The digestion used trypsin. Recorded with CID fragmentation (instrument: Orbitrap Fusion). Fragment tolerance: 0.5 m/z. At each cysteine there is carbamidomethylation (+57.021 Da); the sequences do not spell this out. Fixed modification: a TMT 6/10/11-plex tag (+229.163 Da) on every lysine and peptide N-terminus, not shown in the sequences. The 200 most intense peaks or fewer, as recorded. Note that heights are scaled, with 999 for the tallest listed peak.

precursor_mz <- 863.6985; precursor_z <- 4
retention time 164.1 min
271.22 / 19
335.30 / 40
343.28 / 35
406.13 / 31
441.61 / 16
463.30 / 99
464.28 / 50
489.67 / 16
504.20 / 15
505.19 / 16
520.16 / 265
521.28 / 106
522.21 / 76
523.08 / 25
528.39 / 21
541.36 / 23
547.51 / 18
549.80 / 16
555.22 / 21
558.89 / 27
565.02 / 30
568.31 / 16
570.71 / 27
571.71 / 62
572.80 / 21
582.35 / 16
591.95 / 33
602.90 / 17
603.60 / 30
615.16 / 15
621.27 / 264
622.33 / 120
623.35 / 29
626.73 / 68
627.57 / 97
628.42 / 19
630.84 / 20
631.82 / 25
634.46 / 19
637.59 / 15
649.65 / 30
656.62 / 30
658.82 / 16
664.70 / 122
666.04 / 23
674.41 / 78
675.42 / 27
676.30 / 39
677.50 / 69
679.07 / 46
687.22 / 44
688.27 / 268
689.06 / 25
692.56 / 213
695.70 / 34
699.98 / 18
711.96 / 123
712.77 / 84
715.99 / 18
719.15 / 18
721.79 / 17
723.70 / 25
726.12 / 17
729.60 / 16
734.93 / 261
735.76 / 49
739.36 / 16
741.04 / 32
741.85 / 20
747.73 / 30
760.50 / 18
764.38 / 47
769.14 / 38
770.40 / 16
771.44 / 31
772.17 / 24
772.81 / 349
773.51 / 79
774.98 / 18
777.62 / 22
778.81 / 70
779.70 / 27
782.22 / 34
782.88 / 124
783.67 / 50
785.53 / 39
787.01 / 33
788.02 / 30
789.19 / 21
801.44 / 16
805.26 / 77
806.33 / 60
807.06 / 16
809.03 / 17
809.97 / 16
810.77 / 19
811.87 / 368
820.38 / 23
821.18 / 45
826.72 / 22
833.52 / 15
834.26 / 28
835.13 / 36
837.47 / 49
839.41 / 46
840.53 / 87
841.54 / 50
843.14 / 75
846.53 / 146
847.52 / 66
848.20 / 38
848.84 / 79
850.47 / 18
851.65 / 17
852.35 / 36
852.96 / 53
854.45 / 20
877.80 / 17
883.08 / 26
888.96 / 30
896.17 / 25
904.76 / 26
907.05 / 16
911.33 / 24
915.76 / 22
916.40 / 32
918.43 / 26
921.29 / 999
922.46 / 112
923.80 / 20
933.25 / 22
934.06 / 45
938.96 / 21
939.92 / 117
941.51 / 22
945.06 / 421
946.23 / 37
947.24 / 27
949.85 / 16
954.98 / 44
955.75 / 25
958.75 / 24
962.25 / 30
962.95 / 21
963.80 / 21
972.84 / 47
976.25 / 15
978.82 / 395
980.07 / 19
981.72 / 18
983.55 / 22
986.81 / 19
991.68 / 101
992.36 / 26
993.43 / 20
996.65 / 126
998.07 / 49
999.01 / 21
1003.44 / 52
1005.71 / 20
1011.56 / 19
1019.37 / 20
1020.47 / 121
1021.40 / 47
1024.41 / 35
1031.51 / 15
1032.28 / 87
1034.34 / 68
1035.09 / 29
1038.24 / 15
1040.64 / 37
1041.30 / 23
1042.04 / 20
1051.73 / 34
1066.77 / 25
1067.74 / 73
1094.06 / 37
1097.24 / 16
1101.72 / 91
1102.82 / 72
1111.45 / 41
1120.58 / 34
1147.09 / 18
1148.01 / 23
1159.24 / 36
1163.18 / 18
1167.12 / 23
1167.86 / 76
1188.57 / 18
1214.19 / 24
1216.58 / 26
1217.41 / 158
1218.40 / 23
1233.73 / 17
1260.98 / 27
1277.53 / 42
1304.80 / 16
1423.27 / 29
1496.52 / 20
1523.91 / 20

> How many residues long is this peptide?
Residue count: 31.

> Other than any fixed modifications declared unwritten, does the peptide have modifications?
No, there is none to report.

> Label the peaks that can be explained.
mz,ion
335.30,y2 +CR
463.30,y3 +Q
520.16,y4 +G
621.27,y5 +T
692.56,y6 +A
1020.47,y9 +SQL
945.06,y19^2+
343.28,b1 +L
782.88,b12^2+
846.53,b14^2+ +GA
939.92,b16^2+ +DA
1101.72,b20-H2O^2+ or y10-H2O
521.28,y4 isotope
622.33,y5 isotope
1021.40,y9 isotope

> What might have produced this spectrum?
1. LPYAHACVPDPLGADALAASLVSQLATGQCR - 0.99

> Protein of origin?
Cathepsin B2 cysteine protease (PAPYR_7845, A0ABQ8UC18), residues 497 to 527.

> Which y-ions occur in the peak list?
y2, y3, y4, y5, y6, y9 and y19.